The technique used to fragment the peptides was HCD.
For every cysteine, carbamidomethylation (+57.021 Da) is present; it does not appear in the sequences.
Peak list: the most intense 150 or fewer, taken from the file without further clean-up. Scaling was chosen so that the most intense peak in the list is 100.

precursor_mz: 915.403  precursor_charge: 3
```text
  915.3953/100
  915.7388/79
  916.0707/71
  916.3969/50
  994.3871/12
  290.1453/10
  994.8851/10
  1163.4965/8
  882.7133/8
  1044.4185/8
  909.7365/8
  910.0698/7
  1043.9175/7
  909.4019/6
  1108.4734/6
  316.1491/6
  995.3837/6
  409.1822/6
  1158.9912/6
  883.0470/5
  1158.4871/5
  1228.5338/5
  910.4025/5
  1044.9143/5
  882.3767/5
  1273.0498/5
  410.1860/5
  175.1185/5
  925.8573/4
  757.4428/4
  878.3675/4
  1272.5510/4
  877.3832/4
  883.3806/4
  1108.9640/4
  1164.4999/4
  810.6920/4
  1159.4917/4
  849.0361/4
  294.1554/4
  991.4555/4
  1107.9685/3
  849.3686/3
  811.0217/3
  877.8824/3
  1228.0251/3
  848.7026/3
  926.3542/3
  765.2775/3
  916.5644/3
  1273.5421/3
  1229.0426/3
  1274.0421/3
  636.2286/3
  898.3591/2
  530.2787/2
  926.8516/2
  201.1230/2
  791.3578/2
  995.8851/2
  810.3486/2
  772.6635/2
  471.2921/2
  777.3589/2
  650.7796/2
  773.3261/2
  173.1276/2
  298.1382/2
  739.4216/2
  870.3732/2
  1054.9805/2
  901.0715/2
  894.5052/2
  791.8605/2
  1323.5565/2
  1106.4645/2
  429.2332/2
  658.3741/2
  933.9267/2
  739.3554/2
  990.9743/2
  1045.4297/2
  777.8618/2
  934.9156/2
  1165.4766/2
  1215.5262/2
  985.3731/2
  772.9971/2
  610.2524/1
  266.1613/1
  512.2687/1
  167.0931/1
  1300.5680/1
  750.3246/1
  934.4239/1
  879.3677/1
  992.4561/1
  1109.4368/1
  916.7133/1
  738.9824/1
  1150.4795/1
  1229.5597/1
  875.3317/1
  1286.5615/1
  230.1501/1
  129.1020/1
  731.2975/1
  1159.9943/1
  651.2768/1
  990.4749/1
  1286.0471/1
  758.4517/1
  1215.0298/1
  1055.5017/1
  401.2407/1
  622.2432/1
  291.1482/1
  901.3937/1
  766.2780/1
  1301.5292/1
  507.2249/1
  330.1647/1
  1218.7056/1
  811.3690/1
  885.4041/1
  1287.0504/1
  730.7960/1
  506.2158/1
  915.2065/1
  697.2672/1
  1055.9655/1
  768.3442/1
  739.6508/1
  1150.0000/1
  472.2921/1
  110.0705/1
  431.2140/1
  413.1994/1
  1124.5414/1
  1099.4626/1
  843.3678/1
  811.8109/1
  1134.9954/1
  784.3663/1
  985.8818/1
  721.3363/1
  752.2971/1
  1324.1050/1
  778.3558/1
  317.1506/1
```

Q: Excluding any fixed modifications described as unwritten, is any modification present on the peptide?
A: None to report.

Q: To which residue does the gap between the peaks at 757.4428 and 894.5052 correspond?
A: The spacing comes out at 137.0624. That corresponds to histidine (H), residue mass 137.0589.

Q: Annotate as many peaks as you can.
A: 175.12 (y1); 290.15 (y2); 765.28 (y6); 878.37 (y7); 991.46 (y8); 1106.46 (y9); 1163.50 (y10); 1300.57 (y11); 650.78 (y11^2); 730.80 (y12^2); 875.33 (y14^2); 925.86 (y15^2); 994.39 (y16^2); 1043.92 (y17^2); 1107.97 (y18^2); 1158.49 (y19^2); 1215.03 (y20^2); 1272.55 (y21^2); 848.70 (y21^3); 882.38 (y22^3); 201.12 (b2); 316.15 (b3); 429.23 (b4); 530.28 (b5); 658.37 (b6); 757.44 (b7); 894.51 (b8); 791.36 (b13^2); 877.38 (b15^2); 933.93 (b16^2); 990.47 (b17^2); 1054.98 (b18^2); 1135.00 (b19^2); 1228.03 (b21^2); 985.37 (y16-H2O^2); 1099.46 (y18-NH3^2); 298.14 (b3-H2O); 512.27 (b5-H2O); 173.13 (a2); 401.24 (a4); 909.40 (precursor-H2O^3); 230.15 (internal TK); 330.16 (internal TDL); 431.21 (internal TDLT); 110.07 (Imm-H); 291.15 (y2 M+1); 317.15 (b3 M+1); 651.28 (y11^2 M+1); 731.30 (y12^2 M+1); 758.45 (b7 M+1); 766.28 (y6 M+1); 791.86 (b13^2 M+1); 849.04 (y21^3 M+1); 849.37 (y21^3 M+2); 877.88 (b15^2 M+1); 879.37 (y7 M+1); 882.71 (y22^3 M+1); 883.05 (y22^3 M+2); 883.38 (y22^3 M+3); 909.74 (precursor-H2O^3 M+1); 910.07 (precursor-H2O^3 M+2); 910.40 (precursor-H2O^3 M+3); 926.35 (y15^2 M+1); 926.85 (y15^2 M+2); 934.42 (b16^2 M+1); 985.88 (y16-H2O^2 M+1); 990.97 (b17^2 M+1); 992.46 (y8 M+1); 994.89 (y16^2 M+1); 995.38 (y16^2 M+2); 995.89 (y16^2 M+3); 1044.42 (y17^2 M+1); 1044.91 (y17^2 M+2); 1108.47 (y18^2 M+1); 1158.99 (y19^2 M+1); 1159.49 (y19^2 M+2); 1159.99 (y19^2 M+3); 1164.50 (y10 M+1); 1215.53 (y20^2 M+1); 1228.53 (b21^2 M+1); 1229.04 (b21^2 M+2); 1273.05 (y21^2 M+1); 1273.54 (y21^2 M+2); 1274.04 (y21^2 M+3)

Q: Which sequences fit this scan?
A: VTDLTKVHTECCHGDLLECADDR [almost certain, 99%]